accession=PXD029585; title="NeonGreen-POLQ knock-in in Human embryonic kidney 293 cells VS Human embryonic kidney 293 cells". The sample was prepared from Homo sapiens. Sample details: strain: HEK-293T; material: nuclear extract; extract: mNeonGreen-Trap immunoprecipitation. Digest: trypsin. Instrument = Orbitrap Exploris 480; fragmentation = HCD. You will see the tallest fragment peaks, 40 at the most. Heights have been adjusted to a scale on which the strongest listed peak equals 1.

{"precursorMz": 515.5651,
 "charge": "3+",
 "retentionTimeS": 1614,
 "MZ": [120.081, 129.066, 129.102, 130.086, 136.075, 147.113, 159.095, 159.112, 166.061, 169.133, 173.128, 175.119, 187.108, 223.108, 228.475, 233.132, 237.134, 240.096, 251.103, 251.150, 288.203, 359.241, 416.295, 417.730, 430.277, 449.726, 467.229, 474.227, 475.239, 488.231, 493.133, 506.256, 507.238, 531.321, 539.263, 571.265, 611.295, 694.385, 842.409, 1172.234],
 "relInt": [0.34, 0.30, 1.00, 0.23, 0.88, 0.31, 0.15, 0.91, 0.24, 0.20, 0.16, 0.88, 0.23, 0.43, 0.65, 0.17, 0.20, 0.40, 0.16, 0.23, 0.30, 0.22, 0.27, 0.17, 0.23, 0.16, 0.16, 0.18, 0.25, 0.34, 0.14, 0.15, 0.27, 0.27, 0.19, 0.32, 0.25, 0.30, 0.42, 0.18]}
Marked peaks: 175.119 (y1 +R), 288.203 (y2 +L), 416.295 (y3 +K), 531.321 (y4 +D), 694.385 (y5 +Y), 449.726 (y7++ +GM(ox)), 507.238 (y8++ +D), 571.265 (y10++ +GA), 475.239 (y8-CH4SO++), 240.096 (b2-NH3), 136.075 (Y immonium)
Proposed sequence: QQM(ox)GADGM(ox)YDKLR - secure
Mods: oxidation on M3 and oxidation on M8 | Formula: C62H101N19O23S2 | Calculated monoisotopic mass: 1543.6759 Da | Precursor mass error: -1.6 ppm | Intensity explained: 34% | Bond coverage: 8 of 12 | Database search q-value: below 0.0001 | From protein: Paired box protein Pax-6 (PAX6, P26367) | Position in protein: 135-147 | Organism: Homo sapiens | Neutral mass: 1543.673 Da | Residues the ladder does not order: Q1-M3, G4-A5, G7-M8